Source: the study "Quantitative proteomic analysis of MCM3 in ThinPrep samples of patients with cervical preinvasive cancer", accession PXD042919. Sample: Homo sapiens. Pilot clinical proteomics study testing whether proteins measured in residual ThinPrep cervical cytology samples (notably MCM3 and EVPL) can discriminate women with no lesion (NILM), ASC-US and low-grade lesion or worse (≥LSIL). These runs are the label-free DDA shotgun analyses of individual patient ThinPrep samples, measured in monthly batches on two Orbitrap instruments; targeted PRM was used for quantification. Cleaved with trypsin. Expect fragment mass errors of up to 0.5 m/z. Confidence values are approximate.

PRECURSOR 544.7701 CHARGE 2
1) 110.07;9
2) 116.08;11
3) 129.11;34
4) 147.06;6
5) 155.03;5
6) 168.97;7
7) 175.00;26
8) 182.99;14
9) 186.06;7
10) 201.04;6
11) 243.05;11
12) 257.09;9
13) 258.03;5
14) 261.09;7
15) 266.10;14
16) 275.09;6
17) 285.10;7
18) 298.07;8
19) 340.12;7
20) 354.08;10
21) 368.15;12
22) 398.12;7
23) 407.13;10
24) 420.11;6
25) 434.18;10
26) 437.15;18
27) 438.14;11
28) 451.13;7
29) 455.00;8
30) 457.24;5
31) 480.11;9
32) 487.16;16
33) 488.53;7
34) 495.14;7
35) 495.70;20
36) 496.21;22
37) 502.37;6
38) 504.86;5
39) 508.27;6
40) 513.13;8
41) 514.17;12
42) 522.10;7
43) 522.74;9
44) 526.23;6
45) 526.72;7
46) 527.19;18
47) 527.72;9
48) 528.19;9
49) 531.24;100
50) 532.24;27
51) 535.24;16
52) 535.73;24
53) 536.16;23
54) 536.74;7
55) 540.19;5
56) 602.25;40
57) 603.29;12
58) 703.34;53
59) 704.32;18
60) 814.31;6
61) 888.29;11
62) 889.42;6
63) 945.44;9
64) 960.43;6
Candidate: E[+14.0157]GGQTAPASTR
Estimated probability: 90%
Could also be: none found
Chemical formula: C43H73N15O18 | Share of listed intensity explained: 51% | Cleavages seen: 7 of 10
Fragment annotation: 116.08 is a1; 175.00 is y1; 182.99 is b2-H2O; 201.04 is b2; 266.10 is y5++; 368.15 is b4-H2O; 434.18 is y4; 487.16 is b5; 514.17 is y5-NH3; 531.24 is y5; 532.24 is y5 M+1; 535.73 is precursor-H2O++; 540.19 is b6-H2O; 602.25 is y6; 603.29 is y6 M+1; 703.34 is y7; 704.32 is y7 M+1; 814.31 is y8-NH3; 888.29 is y9; 889.42 is y9 M+1; 945.44 is y10